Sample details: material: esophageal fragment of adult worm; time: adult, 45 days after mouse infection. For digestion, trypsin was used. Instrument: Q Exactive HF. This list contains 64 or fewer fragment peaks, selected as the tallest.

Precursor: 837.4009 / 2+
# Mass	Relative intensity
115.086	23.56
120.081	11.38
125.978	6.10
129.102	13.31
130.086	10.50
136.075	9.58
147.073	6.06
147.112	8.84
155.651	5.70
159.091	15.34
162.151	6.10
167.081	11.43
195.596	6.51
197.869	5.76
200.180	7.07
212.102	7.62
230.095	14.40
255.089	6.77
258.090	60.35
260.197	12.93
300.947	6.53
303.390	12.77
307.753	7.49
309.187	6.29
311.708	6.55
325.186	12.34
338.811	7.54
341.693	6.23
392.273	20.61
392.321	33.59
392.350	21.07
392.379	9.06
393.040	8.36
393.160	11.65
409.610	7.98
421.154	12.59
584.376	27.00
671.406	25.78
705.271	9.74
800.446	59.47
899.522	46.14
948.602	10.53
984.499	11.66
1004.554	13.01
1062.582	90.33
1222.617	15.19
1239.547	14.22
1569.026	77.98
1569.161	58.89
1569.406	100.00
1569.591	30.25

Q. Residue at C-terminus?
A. Lysine, i.e. K.

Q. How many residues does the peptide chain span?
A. Number of residues: 14.

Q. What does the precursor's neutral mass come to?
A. With 1.00728 as the proton mass, (m/z − 1.00728) × 2 = 1672.787 Da.

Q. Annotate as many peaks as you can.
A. 147.112 (y1 +K), 260.197 (y2 +L), 584.376 (y5 +PNI), 671.406 (y6 +S), 800.446 (y7 +E), 899.522 (y8 +V), 1062.582 (y9 +Y), 1222.617 (y10 +C[Carbamidomethyl]), 129.102 (y1-H2O), 130.086 (y1-NH3), 325.186 (int(PNI)), 421.154 (int(PC[Carbamidomethyl]Y)), 136.075 (Y immonium), 159.091 (W immonium)

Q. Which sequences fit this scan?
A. [Gln->pyro-Glu]-QGWPC[Carbamidomethyl]YVESPNILK, probability 98%